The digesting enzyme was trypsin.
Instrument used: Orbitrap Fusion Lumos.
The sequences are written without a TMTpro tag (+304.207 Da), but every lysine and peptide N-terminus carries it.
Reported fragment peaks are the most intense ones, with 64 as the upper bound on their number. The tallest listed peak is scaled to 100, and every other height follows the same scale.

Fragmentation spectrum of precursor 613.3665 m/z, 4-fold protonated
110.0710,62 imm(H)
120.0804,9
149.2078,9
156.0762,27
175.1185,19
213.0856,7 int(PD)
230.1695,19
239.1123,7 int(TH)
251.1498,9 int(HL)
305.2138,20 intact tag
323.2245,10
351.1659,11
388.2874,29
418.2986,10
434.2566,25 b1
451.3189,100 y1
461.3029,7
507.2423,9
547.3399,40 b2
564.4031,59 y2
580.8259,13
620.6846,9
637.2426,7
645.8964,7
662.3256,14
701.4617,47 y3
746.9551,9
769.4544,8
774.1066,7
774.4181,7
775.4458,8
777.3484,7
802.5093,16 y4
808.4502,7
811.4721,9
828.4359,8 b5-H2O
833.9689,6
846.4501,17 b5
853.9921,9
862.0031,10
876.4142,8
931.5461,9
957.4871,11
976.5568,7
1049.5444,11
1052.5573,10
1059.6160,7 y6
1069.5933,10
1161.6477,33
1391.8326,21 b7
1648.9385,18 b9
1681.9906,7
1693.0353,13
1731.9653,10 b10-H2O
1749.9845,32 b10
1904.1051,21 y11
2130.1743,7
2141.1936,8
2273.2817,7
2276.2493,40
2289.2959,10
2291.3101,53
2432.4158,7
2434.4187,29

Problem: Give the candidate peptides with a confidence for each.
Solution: ELPDSLKEQTHLK (very high, 99%)